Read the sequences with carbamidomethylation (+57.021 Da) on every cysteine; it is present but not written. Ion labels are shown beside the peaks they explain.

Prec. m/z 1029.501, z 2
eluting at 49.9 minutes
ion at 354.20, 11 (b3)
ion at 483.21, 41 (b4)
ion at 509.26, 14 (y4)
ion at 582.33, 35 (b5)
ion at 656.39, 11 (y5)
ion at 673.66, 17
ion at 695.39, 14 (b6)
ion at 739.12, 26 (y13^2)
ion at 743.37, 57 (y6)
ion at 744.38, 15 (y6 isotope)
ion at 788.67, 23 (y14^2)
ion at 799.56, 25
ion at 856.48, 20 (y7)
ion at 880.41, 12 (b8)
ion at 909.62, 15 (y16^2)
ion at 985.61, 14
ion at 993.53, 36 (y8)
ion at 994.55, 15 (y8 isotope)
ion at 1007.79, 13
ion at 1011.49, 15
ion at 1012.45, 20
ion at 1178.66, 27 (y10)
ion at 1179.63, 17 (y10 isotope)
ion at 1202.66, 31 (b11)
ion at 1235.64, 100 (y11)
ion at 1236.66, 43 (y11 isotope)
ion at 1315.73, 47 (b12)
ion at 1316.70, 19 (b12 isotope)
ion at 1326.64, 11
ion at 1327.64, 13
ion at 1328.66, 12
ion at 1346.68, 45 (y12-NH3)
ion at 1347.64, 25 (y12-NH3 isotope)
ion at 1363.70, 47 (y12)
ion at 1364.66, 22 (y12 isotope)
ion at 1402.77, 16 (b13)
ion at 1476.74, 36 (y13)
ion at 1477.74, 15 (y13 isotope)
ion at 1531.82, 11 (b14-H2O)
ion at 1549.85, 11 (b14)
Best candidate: (-17.03)-QELEVIQGGQHISFTCTK
Confidence in the match: confident, 99%
Other candidates: none close
Mods: cyclisation to pyroglutamate on the N-terminus | Elemental formula: C89H140N24O30S | Calculated monoisotopic mass: 2056.9888 Da | Bond coverage: 12 of 17 | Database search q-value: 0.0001 | Source protein: Uncharacterized protein (CHLRE_09g392692v5, A8J073) | Position in protein: 86-103 | Species: Chlamydomonas reinhardtii | Observed mass: 2056.987 Da

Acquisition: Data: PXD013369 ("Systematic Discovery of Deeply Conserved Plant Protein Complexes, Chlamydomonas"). Species sampled: Chlamydomonas reinhardtii. Recorded for this sample: run type: fraction series; material: whole cells; fraction: 50. Digestion enzyme: trypsin. Fragmentation: CID. MS2 resolution: low (0.5 m/z tolerance).